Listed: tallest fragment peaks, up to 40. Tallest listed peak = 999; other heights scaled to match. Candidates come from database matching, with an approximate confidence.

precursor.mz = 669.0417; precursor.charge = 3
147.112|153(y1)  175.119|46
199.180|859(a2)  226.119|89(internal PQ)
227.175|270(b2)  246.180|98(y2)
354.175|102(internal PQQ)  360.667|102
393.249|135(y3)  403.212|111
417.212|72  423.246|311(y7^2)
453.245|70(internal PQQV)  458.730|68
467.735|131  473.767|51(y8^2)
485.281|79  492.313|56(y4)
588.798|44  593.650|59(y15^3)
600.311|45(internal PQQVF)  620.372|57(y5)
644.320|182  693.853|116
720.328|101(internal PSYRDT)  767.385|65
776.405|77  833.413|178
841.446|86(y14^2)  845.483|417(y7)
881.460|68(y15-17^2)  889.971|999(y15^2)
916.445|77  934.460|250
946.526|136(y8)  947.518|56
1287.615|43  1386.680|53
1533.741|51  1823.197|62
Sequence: ILPSYRDTITPQQVFVK
Assignment confidence: almost certain
PTMs: none
Formula: C93H149N23O26
Calculated mass: 2004.1044 Da
Error: -0.6 ppm
Bond coverage: 9 of 16
Neutral mass: 2004.103 Da
Residues whose order the peaks leave open: S4-I9, P11-Q12

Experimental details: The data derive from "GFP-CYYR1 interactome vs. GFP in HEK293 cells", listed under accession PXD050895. The sample originates from Homo sapiens. The enzyme used for digestion was trypsin. Instrument = Q Exactive HF-X; fragmentation = HCD.